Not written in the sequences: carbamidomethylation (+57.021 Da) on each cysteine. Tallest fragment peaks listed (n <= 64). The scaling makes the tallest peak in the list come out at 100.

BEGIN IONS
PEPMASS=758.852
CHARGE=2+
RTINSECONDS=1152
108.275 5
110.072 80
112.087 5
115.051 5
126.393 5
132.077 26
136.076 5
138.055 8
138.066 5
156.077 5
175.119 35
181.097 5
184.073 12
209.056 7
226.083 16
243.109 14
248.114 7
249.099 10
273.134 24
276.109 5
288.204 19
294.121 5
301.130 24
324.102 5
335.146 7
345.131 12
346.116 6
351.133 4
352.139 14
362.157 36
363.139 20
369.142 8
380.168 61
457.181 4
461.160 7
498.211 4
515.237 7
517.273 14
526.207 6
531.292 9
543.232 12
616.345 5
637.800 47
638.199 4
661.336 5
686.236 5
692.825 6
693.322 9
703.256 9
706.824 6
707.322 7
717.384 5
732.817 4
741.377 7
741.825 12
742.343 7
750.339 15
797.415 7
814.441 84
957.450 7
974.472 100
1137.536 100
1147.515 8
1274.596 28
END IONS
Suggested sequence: NQHYCPTVNVER (confidence 0.99)
Molecular formula: C63H97N21O21S
Explained intensity: 76%
Backbone bonds with an ion: 8 of 11
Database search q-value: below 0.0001
Fragment annotation: 175.119 = y1 +R; 517.273 = y4 +NVE; 616.345 = y5 +V; 717.384 = y6 +T; 814.441 = y7 +P; 974.472 = y8 +C; 1137.536 = y9 +Y; 1274.596 = y10 +H; 637.800 = y10^2; 243.109 = b2 +NQ; 380.168 = b3 +H; 543.232 = b4 +Y; 703.256 = b5 +C; 797.415 = y7-NH3; 957.450 = y8-NH3; 692.825 = y11-H2O^2; 693.322 = y11-NH3^2; 226.083 = b2-NH3; 362.157 = b3-H2O; 363.139 = b3-NH3; 526.207 = b4-NH3; 686.236 = b5-NH3; 515.237 = a4; 750.339 = precursor-NH3^2; 273.134 = int(HY-CO); 301.130 = int(HY); 324.102 = int(YC); 461.160 = int(HYC); 110.072 = immonium H; 112.087 = immonium R-NH3; 136.076 = immonium Y

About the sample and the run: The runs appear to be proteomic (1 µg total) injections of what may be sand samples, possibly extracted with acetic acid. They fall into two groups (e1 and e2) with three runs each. Proteins were digested with trypsin. Fragment ions were generated by HCD.